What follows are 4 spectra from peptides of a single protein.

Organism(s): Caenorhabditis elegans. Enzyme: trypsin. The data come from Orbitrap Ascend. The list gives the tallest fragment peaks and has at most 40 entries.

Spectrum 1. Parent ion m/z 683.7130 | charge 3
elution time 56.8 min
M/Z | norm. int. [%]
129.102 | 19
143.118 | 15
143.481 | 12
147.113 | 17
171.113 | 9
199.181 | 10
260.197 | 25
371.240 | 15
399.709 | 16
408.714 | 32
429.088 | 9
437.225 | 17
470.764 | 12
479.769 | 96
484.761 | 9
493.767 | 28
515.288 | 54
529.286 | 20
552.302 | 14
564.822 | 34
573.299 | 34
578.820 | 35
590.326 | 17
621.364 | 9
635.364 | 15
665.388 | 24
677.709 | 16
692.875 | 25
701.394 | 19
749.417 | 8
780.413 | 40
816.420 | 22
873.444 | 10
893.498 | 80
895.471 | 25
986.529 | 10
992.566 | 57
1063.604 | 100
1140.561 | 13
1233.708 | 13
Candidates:
* RTISDKDGIAVIDLYELK, probability 99%
Assignments: 129.10: y1-H2O | 143.12: internal GI-CO | 147.11: y1 | 171.11: internal GI | 260.20: y2 | 371.24: b3 | 399.71: b7-H2O^2+ | 408.71: b7^2+ | 437.23: b8^2+ | 484.76: b9-H2O^2+ | 493.77: b9^2+ | 529.29: b10^2+ | 552.30: y4 | 573.30: b5 | 578.82: b11^2+ | 635.36: b12^2+ | 665.39: y5 | 677.71: precursor-H2O^3+ | 692.88: b13^2+ | 701.39: b6 | 749.42: b14^2+ | 780.41: y6 | 816.42: b7 | 873.44: b8 | 893.50: y7 | 895.47: b16^2+ | 986.53: b9 | 992.57: y8 | 1063.60: y9 | 1233.71: y11

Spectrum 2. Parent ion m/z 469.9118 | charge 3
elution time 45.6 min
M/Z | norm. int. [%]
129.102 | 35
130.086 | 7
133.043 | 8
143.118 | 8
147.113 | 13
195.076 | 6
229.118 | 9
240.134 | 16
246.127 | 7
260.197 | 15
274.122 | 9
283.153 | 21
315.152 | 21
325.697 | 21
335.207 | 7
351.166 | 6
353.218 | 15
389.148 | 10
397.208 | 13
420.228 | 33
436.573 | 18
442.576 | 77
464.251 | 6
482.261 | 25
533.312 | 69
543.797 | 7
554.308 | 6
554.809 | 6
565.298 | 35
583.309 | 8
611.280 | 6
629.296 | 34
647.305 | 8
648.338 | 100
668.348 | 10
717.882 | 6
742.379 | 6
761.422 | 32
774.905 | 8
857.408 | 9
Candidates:
* EKIEM(+15.99)LDLC(+57.02)LK, probability 99%
Assignments: 129.10: y1-H2O | 130.09: y1-NH3 | 133.04: C(cam) immonium | 147.11: y1 | 229.12: internal LD | 240.13: b2-H2O | 246.13: internal LC(+57.02)-CO | 260.20: y2 | 274.12: internal LC(+57.02) | 315.15: b5-H2O^2+ | 353.22: b3-H2O | 389.15: internal DLC(+57.02) | 420.23: y3 | 482.26: b4-H2O | 533.31: y4 | 583.31: b5-CH4SO | 629.30: b5-H2O | 647.31: b5 | 648.34: y5 | 742.38: b6-H2O | 761.42: y6 | 857.41: b7-H2O

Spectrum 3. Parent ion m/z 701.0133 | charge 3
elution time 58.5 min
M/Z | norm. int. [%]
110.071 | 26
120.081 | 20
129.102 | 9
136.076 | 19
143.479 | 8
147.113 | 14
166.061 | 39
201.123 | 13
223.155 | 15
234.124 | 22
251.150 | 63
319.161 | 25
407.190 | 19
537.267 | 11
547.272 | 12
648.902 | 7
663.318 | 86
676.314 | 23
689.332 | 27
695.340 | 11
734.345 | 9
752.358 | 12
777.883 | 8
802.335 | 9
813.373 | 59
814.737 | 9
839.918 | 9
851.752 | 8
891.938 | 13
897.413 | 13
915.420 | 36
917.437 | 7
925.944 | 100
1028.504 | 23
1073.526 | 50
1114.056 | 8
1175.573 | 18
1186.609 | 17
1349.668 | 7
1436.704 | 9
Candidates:
* IHGDLESYIFLHELDGDK, probability 99%
Assignments: 110.07: H immonium | 120.08: F immonium | 129.10: y1-H2O | 136.08: Y immonium | 147.11: y1 | 223.16: a2 | 251.15: b2 | 319.16: y3 | 407.19: y7^2+ | 537.27: y9^2+ | 547.27: y5 | 663.32: y17^3+ | 676.31: y6 | 695.34: precursor-NH3^3+ | 734.35: b7-H2O | 752.36: b7 | 777.88: b13^2+ | 813.37: y7 | 839.92: y14^2+ | 891.94: b15^2+ | 897.41: b8-H2O | 915.42: b8 | 917.44: y16-NH3^2+ | 925.94: y16^2+ | 1028.50: b9 | 1073.53: y9 | 1175.57: b10 | 1186.61: y10 | 1349.67: y11 | 1436.70: y12

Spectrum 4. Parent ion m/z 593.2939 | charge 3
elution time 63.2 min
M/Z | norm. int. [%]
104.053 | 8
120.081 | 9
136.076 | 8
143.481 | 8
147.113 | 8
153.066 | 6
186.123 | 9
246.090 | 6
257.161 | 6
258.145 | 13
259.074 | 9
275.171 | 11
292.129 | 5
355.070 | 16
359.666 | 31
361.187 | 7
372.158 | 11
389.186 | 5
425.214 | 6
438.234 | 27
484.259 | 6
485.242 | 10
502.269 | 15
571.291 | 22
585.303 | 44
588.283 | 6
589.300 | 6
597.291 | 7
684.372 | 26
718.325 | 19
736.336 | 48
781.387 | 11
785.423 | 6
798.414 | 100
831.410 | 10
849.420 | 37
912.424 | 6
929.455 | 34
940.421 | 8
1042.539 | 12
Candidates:
* QM(+15.99)LISM(+15.99)LMNVFYQK, probability 99%
Assignments: 104.05: M immonium | 120.08: F immonium | 136.08: Y immonium | 147.11: y1 | 246.09: internal MN | 257.16: y2-H2O | 258.15: y2-NH3 | 259.07: b2-NH3 | 275.17: y2 | 292.13: internal YQ | 361.19: a3 | 372.16: b3-NH3 | 389.19: b3 | 438.23: y3 | 484.26: b4-H2O | 485.24: b4-NH3 | 502.27: b4 | 571.29: b5-H2O | 585.30: y4 | 589.30: b5 | 684.37: y5 | 718.33: b6-H2O | 736.34: b6 | 781.39: y6-NH3 | 785.42: b7-CH4SO | 798.41: y6 | 831.41: b7-H2O | 849.42: b7 | 912.42: y7-NH3 | 929.46: y7 | 1042.54: y8

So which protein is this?
Condensin complex subunit capg-1 (capg-1, G5EFJ4).

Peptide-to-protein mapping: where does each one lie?
EKIEMLDLCLK (339-349), QMLISMLMNVFYQK (597-610), RTISDKDGIAVIDLYELK (679-696), IHGDLESYIFLHELDGDK (992-1009).

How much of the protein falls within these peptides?
5%, that is 61 of 1153 residues.